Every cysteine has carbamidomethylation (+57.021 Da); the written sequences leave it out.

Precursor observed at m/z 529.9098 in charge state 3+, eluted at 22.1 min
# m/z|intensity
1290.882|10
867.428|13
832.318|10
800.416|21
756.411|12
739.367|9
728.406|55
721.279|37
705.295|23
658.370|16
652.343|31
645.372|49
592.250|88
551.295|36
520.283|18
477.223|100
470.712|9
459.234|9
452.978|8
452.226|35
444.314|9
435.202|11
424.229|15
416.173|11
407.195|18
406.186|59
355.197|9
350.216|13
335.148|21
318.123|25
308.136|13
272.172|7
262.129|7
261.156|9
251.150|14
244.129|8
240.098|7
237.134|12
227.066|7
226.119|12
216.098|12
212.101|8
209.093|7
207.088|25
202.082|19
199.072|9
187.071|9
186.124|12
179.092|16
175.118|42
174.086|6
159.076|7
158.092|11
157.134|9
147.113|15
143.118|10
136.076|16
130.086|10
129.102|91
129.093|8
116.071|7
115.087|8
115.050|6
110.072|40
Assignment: SNLHVTSQEDAACR
Confidence in the match: 0.99
Other possibilities: nothing close
Modifications: only the fixed ones | Calculated mass: 1586.7107 Da | Error: -2.0 ppm | Backbone bonds with an ion: 11 of 13 | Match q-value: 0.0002 | Stretches of unproven order: S1-N2, L3-H4
Assigned peaks:
m/z 175.118: y1
m/z 335.148: y2
m/z 406.186: y3
m/z 477.223: y4
m/z 592.250: y5
m/z 202.082: b2
m/z 452.226: b4
m/z 551.295: b5
m/z 652.343: b6
m/z 739.367: b7
m/z 867.428: b8
m/z 158.092: y1-NH3
m/z 318.123: y2-NH3
m/z 832.318: y7-NH3
m/z 416.173: y7-H2O²⁺
m/z 435.202: b4-NH3
m/z 174.086: a2
m/z 424.229: a4
m/z 159.076: int(DA-CO)
m/z 187.071: int(DA)
m/z 216.098: int(SQ)
m/z 237.134: int(HV)
m/z 251.150: int(LH)
m/z 350.216: int(LHV)
m/z 110.072: imm(H)

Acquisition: The sample was prepared from Mus musculus. Conditions of this sample: strain: C57BL/6; material: testis extract; genotype: Mael knockout; time: 3 months of age; treatment: anti-ORF1p immunoprecipitation; rnase treatment: RNase A, T1 and I. The peptides result from digestion with trypsin. Mass spectrometer Q Exactive, fragmentation HCD.